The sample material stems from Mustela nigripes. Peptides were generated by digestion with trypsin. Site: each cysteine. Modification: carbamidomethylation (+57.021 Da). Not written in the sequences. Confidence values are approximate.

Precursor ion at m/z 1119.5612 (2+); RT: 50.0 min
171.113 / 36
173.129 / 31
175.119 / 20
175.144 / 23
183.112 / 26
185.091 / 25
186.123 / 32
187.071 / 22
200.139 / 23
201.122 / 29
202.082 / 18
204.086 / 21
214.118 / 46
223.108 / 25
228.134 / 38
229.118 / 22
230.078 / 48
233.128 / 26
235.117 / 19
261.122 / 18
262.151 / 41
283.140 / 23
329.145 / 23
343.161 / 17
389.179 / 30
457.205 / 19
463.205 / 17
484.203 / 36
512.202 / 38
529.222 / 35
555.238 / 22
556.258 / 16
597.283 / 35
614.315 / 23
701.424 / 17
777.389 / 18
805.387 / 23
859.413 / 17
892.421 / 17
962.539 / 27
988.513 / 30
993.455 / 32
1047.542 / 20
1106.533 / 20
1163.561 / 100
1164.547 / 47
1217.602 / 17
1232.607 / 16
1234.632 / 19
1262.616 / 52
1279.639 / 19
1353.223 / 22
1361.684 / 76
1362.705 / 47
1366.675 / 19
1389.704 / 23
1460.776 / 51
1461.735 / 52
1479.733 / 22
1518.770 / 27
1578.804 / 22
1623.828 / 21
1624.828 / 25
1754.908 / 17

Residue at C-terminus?
Residue: arginine (R).

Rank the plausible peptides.
DNVANTYVVVGITSWGVGCAR (confidence 90%)

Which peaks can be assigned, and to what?
175.119 (y(1)+ +R), 463.205 (y(4)+ +GCA), 805.387 (y(7)+ +WGV), 892.421 (y(8)+ +S), 993.455 (y(9)+ +T), 1106.533 (y(10)+ +I), 1163.561 (y(11)+ +G), 1262.616 (y(12)+ +V), 1361.684 (y(13)+ +V), 1460.776 (y(14)+ +V), 1623.828 (y(15)+ +Y), 230.078 (b(2)+ +DN), 329.145 (b(3)+ +V), 202.082 (a(2)+), 214.118 (internal GVG), 1624.828 (y(15)+ isotope)